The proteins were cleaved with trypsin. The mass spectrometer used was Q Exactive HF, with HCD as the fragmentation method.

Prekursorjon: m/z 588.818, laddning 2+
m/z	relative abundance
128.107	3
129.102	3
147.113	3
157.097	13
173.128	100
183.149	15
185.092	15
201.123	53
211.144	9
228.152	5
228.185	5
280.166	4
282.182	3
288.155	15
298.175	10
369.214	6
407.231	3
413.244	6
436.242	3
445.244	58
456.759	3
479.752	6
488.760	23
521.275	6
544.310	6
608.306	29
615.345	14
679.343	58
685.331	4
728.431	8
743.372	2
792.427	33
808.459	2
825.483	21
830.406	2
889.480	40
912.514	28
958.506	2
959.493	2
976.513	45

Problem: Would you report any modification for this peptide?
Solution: Yes. Modification entry: oxidation on M9.

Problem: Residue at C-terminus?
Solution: The residue is lysine (K).

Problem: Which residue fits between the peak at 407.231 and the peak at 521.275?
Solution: With a residue mass of 114.043, asparagine (N) matches the gap of 114.044.

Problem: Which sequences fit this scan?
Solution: TVSPLASNM[Oxidation]LK
Estimated confidence: secure, 99%

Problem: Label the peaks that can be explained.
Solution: 129.102 is y1-H2O | 147.113 is y1 | 157.097 is internal-SP-CO | 173.128 is a2 | 183.149 is internal-PL-CO | 185.092 is internal-SP | 201.123 is b2 | 211.144 is internal-PL | 280.166 is internal-SPL-H2O | 282.182 is internal-PLA | 288.155 is b3 | 298.175 is internal-SPL | 369.214 is internal-SPLA | 407.231 is y3 | 413.244 is y8-CH4SO++ | 436.242 is y8-H2O++ | 445.244 is y8++ | 456.759 is y9-CH4SO++ | 479.752 is y9-H2O++ | 488.760 is y9++ | 521.275 is y4 | 544.310 is y5-CH4SO | 608.306 is y5 | 615.345 is y6-CH4SO | 679.343 is y6 | 728.431 is y7-CH4SO | 792.427 is y7 | 825.483 is y8-CH4SO | 889.480 is y8 | 912.514 is y9-CH4SO | 958.506 is y9-H2O | 959.493 is y9-NH3 | 976.513 is y9